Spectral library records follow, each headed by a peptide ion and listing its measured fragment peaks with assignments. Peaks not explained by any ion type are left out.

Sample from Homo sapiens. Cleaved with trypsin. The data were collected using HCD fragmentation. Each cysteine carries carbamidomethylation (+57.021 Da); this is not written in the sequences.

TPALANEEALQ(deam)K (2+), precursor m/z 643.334
129.102	6	y1-H2O
130.086	5	y1-NH3
147.113	10	y1
157.134	9	int(AL-CO)
169.097	14	int(PA)
171.113	33	a2
185.128	9	int(AL)
199.108	47	b2
252.135	10	b3-H2O
270.145	74	b3
282.180	10	int(PAL)
353.218	11	int(PALA)
355.235	9	a4
383.229	8	b4
460.278	12	y4
589.316	10	y5
592.810	90	y11 2+
832.397	58	y7
903.439	100	y8
1016.517	58	y9
1087.556	47	y10
Confidence in the match: 99%

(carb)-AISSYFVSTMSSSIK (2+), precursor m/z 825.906
120.081	62	immonium F
129.103	23	y1-H2O
130.087	12	y1-NH3
136.076	55	immonium Y
147.113	28	y1
173.129	12	int(IS-CO)
200.140	29	a2
201.124	14	int(IS)
228.135	86	b2
251.103	13	int(SY)
297.156	37	b3-H2O
315.167	27	b3
347.230	15	y3
384.188	57	b4-H2O
434.262	25	y4
521.295	31	y5
547.253	57	b5-H2O
565.263	19	b5
652.335	18	y6
712.334	14	b6
753.384	27	y7
840.414	100	y8
939.483	69	y9
1086.552	90	y10
1249.617	34	y11
1423.674	22	y13
Confidence in the match: 99%

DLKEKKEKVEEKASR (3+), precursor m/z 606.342
175.118	17	y1
201.122	68	a2
229.118	10	b2
333.187	21	y3
351.178	11	y6-H2O 2+
386.239	9	int(KEK)
409.719	18	y7 2+
461.282	25	y4
473.767	18	y8 2+
486.252	23	b4
500.293	14	b8 2+
530.303	56	y13 3+
538.291	11	y9 2+
540.821	13	b9-H2O 2+
549.828	16	b9 2+
567.997	100	y14 3+
590.324	34	y5
600.339	40	precursor-H2O 3+
600.668	52	precursor-NH3 3+
602.338	26	y10 2+
614.350	14	b5
666.381	45	y11 2+
678.869	11	b11 2+
719.365	53	y6
721.898	27	y12-H2O 2+
730.903	72	y12 2+
742.442	9	b6
794.952	40	y13 2+
818.435	27	y7
946.527	13	y8
1075.564	13	y9
Confidence in the match: 99%

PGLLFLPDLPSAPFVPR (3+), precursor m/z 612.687
155.083	10	b2
157.098	6	int(PS-CO)
167.082	21	int(PS-H2O)
175.120	3	y1
185.092	12	int(PS)
213.088	38	int(PD)
217.135	6	int(PF-CO)
238.120	19	int(PSA-H2O)
240.171	3	a3
245.130	10	int(PF)
255.146	13	y2-NH3
256.130	7	int(PSA)
261.161	3	int(LF)
268.166	28	b3
272.172	17	y2
308.186	24	y5 2+
326.173	18	int(LPD)
353.257	7	a4
371.243	6	y3
381.251	20	b4
415.236	3	int(APFV)
435.748	24	y8 2+
500.327	15	a5
518.309	23	y4
528.319	29	b5
598.343	3	y5-NH3
615.363	100	y5
641.404	35	b6
686.397	23	y6
773.429	35	y7
852.476	8	y8-H2O
853.482	37	b8
870.487	71	y8
938.572	3	a9
966.570	13	b9
Confidence in the match: 99%